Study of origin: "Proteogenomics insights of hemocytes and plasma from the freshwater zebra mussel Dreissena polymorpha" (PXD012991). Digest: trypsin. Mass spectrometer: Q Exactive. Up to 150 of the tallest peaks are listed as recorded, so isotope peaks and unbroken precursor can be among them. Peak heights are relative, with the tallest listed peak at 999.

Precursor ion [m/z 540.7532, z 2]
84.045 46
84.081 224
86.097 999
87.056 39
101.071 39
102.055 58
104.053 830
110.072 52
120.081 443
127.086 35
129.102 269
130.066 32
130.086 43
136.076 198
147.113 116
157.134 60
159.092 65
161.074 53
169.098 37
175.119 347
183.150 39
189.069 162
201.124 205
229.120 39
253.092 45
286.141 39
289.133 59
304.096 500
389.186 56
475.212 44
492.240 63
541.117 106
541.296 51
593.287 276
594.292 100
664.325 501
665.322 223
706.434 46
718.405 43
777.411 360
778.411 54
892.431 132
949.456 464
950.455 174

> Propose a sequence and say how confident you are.
MGDLATWMR
Confidence: almost certain

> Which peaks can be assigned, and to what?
[(86.097, "imm(L/I)"), (104.053, "imm(M)"), (159.092, "imm(W)"), (161.074, "a2"), (175.119, "y1"), (189.069, "b2"), (201.124, "internal-DL-CO"), (229.120, "internal-DL"), (286.141, "internal-GDL"), (289.133, "y2-NH3"), (304.096, "b3"), (475.212, "y3-NH3"), (492.240, "y3"), (593.287, "y4"), (594.292, "y4 13C"), (664.325, "y5"), (665.322, "y5 13C"), (777.411, "y6"), (778.411, "y6 13C"), (892.431, "y7"), (949.456, "y8"), (950.455, "y8 13C")]